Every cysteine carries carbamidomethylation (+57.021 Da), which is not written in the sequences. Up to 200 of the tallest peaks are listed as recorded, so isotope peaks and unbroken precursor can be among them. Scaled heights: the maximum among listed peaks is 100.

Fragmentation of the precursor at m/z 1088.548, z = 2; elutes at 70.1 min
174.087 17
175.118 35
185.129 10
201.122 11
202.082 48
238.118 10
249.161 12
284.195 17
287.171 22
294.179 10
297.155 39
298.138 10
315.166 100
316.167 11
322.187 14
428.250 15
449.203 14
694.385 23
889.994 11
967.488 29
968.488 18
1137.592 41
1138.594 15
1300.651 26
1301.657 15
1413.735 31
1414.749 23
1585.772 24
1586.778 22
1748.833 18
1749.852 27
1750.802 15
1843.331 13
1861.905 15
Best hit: NSLLYGDLYGIGSEASTIFR [99%]
Modified residues: none | Molecular formula: C98H150N24O32 | Backbone bonds with an ion: 11 of 19 | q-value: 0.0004 | Neutral mass: 2175.081 Da | Order not fixed by the main ion series: N1-S2, G6-D7, G10-I11, G12-E14, A15-I18
Interpreted peaks:
y1: 175.118
y2: 322.187
y6: 694.385
y9: 967.488
y11: 1137.592
y12: 1300.651
y13: 1413.735
y15: 1585.772
y16: 1748.833
y17: 1861.905
b2: 202.082
b3: 315.166
b4: 428.250
b3-H2O: 297.155
b3-NH3: 298.138
a2: 174.087
a3: 287.171
int SL: 201.122
int LYGD: 449.203
b3 13C: 316.167
y9 13C: 968.488
y11 13C: 1138.594
y12 13C: 1301.657
y13 13C: 1414.749
y15 13C: 1586.778

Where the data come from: Digestion: trypsin. Fragmentation: HCD.